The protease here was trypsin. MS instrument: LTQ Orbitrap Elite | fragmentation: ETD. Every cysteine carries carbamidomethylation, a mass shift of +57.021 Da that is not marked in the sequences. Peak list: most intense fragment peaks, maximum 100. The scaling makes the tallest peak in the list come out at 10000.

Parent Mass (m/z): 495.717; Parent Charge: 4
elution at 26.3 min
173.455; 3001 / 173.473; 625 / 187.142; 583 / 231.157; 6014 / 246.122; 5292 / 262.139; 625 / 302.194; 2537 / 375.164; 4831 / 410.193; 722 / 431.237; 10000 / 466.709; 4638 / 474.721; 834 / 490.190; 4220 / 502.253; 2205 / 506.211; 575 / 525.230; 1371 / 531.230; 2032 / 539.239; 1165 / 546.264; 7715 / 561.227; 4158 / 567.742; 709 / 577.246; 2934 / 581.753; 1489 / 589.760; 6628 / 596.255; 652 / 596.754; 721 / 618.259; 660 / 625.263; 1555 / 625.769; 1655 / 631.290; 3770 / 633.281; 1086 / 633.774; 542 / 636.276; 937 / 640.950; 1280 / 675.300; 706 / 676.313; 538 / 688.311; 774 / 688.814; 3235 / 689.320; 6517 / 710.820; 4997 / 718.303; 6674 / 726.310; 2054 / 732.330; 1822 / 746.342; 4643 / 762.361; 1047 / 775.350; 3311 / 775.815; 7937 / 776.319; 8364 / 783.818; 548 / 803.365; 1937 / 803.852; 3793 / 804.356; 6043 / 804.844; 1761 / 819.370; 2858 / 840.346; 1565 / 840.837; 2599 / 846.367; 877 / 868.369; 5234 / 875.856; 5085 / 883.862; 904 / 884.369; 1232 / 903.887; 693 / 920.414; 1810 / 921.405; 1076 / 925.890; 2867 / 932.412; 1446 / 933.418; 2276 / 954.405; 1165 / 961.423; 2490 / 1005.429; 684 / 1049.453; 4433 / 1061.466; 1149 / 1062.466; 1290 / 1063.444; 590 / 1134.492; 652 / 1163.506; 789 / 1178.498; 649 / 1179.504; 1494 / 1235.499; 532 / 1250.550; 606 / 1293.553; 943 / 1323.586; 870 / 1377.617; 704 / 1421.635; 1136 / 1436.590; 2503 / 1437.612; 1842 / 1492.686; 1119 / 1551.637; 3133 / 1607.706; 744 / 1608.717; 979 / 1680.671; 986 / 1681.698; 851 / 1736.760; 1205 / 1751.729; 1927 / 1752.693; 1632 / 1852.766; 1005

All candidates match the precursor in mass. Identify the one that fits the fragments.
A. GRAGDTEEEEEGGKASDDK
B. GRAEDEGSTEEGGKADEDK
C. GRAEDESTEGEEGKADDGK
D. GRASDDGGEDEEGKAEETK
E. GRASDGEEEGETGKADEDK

It is B, GRAEDEGSTEEGGKADEDK.

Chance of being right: 99%
Interpreted peaks: {"y2": 262.139, "y4": 506.211, "y5": 577.246, "y7": 762.361, "z2": 246.122, "z3": 375.164, "z4": 490.190, "z5": 561.227, "z6": 689.320, "z7": 746.342, "z8": 803.365, "z9": 932.412, "z9^2+": 466.709, "z10": 1061.466, "z10^2+": 531.230, "z11^2+": 581.753, "z12^2+": 625.263, "z14^2+": 718.303, "z15^2+": 775.815, "z16^2+": 840.346, "z17^2+": 875.856, "z18^3+": 636.276, "c2": 231.157, "c3": 302.194, "c4": 431.237, "c5": 546.264, "c6": 675.300, "c7": 732.330, "c8": 819.370, "c9": 920.414, "c10": 1049.453, "c10^2+": 525.230, "c11": 1178.498, "c11^2+": 589.760, "c12": 1235.499, "c12^2+": 618.259, "c14^2+": 710.820, "c16^2+": 803.852, "c17^2+": 868.369, "c18^2+": 925.890, "z9+H": 933.418, "z10+H": 1062.466, "z11+H": 1163.506, "z15+H": 1551.637, "z16+H": 1680.671, "z12^2+ isotope": 625.769, "z15^2+ isotope": 776.319, "c16^2+ isotope": 804.356}